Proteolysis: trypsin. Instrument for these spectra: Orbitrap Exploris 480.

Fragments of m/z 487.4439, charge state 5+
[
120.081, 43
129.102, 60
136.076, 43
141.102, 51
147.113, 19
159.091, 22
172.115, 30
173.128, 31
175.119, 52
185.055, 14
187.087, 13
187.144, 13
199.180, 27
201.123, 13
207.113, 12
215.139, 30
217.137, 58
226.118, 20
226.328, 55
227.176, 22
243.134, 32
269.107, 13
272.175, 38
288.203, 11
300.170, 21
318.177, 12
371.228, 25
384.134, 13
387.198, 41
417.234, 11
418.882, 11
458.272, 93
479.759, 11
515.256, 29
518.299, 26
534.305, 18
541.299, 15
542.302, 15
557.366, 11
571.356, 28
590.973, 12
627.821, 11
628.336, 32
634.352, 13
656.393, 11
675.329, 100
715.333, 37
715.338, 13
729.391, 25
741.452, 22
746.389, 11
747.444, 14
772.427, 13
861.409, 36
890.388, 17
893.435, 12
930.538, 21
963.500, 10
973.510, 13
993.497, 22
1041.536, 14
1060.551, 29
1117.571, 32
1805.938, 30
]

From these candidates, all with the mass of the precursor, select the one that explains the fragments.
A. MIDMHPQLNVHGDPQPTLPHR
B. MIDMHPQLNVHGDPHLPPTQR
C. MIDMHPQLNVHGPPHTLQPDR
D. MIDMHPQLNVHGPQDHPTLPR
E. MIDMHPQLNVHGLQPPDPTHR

MIDMHPQLNVHGPPHTLQPDR, labeled C. The counts of b and y ions that match are 6 for A, 6 for B, 11 for C, 8 for D and 7 for E.

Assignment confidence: 99%
Fragment assignments: 175.119 = y1; 217.137 = a2; 384.134 = internal DMH; 387.198 = y3; 418.882 = y11+++; 515.256 = y4; 627.821 = y11++; 628.336 = y5; 729.391 = y6; 963.500 = y8; 1060.551 = y9; 1117.571 = y10; 1805.938 = y16